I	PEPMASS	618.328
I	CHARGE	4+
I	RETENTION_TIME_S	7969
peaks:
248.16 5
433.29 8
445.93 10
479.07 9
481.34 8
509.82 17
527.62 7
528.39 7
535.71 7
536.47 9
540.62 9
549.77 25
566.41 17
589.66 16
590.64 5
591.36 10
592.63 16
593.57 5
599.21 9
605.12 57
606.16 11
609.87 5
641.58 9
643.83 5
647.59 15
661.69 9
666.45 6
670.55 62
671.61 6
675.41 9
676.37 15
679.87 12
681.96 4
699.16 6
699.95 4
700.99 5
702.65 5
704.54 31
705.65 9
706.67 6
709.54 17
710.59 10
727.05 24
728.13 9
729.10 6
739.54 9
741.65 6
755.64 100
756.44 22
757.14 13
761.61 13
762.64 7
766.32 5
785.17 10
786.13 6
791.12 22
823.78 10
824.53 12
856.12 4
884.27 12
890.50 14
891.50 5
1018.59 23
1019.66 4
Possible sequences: {"[TMT6plex]-VDFLGEAGIMGQFSHHNIIR": 0.99}
Modified residues: a TMT 6/10/11-plex tag on the N-terminus
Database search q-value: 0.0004
Protein: Ephrin type-A receptor 2 (EPHA2, P29317)
Protein positions: 658-677
Taxon: Homo sapiens
Order taken from the database: V1-F3, G11-R20
Peak assignments: 605.12 (y10(2+)), 670.55 (y11(2+)), 727.05 (y12(2+)), 755.64 (y13(2+)), 791.12 (y14(2+)), 884.27 (y16(2+)), 591.36 (b3), 704.54 (b4), 761.61 (b5), 890.50 (b6), 1018.59 (b8), 705.65 (b4+i), 762.64 (b5+i), 891.50 (b6+i), 1019.66 (b8+i)

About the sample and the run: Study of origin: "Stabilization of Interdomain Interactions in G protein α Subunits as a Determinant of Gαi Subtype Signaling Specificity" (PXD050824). Sample origin: Homo sapiens. Protease: trypsin. Fragmentation was carried out by CID, with Orbitrap Fusion as the instrument. Fragment tolerance: 0.5 m/z.